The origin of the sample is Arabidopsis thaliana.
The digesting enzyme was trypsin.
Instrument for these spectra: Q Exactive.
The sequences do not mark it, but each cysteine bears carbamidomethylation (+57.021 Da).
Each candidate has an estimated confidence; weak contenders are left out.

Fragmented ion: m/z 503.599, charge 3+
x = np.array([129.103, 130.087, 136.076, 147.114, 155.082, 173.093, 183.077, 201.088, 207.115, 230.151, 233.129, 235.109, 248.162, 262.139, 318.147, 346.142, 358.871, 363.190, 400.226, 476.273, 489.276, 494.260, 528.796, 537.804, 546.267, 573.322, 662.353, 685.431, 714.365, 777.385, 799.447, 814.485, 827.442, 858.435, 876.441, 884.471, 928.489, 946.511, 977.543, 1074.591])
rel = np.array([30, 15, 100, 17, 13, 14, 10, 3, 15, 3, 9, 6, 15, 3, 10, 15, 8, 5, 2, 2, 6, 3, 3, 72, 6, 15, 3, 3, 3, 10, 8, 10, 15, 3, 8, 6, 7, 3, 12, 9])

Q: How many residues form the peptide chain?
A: It contains 13 residues.

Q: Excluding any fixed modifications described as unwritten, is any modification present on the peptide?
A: None to report.

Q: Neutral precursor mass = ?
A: 1507.775 Da, found by subtracting 1.00728 from the m/z and multiplying the difference by 3.

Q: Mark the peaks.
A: y(1) +K = 147.114; y(2) +T = 248.162; y(6) = 685.431; y(7) +E = 814.485; y(8) +Y = 977.543; y(8)(2+) = 489.276; y(9) +P = 1074.591; y(9)(2+) = 537.804; y(10)(2+) +A = 573.322; b(2) +EA = 201.088; y(1)-H2O = 129.103; y(1)-NH3 = 130.087; y(2)-H2O = 230.151; y(9)-H2O(2+) = 528.796; b(2)-H2O = 183.077; b(3)-H2O = 346.142; a(2) = 173.093; internal AY-CO = 207.115; internal AY = 235.109; internal PYER = 546.267; internal PYERPA = 714.365; immonium Y = 136.076

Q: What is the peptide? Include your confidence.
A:
#1 EAYAPYERPALTK - high

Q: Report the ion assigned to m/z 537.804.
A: The peak at m/z 537.804 comes from y(9)(2+), that is, the last 9 residues (PYERPALTK), charge 2+.

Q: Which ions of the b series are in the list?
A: b2.

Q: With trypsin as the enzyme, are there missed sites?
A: None present.